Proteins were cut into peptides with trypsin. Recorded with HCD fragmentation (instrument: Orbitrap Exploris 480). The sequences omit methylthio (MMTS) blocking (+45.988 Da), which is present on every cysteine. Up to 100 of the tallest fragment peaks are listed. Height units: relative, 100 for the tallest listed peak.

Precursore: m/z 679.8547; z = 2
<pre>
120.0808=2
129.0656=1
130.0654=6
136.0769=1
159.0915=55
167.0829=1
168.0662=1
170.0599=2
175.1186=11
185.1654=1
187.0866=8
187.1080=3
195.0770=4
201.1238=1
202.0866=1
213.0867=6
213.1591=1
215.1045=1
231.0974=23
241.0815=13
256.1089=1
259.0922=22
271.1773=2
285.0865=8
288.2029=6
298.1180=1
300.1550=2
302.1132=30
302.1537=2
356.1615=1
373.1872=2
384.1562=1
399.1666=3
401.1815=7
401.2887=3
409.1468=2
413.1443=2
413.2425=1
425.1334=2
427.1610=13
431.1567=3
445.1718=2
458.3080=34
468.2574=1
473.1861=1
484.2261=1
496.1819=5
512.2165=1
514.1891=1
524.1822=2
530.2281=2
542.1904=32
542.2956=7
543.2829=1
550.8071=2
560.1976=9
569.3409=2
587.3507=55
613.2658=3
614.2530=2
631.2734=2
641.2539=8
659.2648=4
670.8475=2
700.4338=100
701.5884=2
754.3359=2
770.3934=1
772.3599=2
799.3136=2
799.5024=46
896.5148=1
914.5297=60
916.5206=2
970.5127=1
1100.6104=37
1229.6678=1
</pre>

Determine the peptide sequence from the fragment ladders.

Precursor: m/z 679.8547; charge: 2+; neutral mass: 1357.695 Da.

y fragments, read from the C-terminus, starting with one water and one proton (19.018):
y1 175.1186: +156.1008 = R
y2 288.2029: +113.0843 = L/I
y3 401.2887: +113.0858 = L/I
y4 458.3080: +57.0193 = G
y5 587.3507: +129.0427 = E
y6 700.4338: +113.0831 = L/I
y7 799.5024: +99.0686 = V
y8 914.5297: +115.0273 = D
y9 1100.6104: +186.0807 = W
Subtracting the last y ion from MH+: 258.09 = tentatively E + E

Stepping through the b ions from the N-terminus, beginning from a proton (1.007):
b2 259.0922: +258.0849 = tentatively E + E
b3 445.1718: +186.0796 = W
b4 560.1976: +115.0258 = D
b5 659.2648: +99.0672 = V

From these steps alone: [258.0849 Da]WDVLEGLLR. L is written for L/I.

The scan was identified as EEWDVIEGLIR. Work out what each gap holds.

EE weighs 258.085, for the gap of 258.0849.
Its calculated mass is 1357.688 Da, and the precursor gives 1357.695.

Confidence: 99%
Peak identities:
175.1186: y1
288.2029: y2
401.2887: y3
458.3080: y4
587.3507: y5
700.4338: y6
799.5024: y7
914.5297: y8
1100.6104: y9
550.8071: y9²⁺
259.0922: b2
445.1718: b3
560.1976: b4
659.2648: b5
271.1773: y2-NH3
569.3409: y5-H2O
896.5148: y8-H2O
542.2956: y9-NH3²⁺
241.0815: b2-H2O
427.1610: b3-H2O
542.1904: b4-H2O
641.2539: b5-H2O
754.3359: b6-H2O
231.0974: a2
631.2734: a5
670.8475: prec-H2O²⁺
185.1654: internal VI-CO
187.1080: internal DV-CO
213.1591: internal VI
215.1045: internal DV
300.1550: internal IEG
302.1132: internal WD
401.1815: internal WDV
413.1443: internal EWD-H2O
413.2425: internal IEGL
431.1567: internal EWD
530.2281: internal EWDV
159.0915: immonium W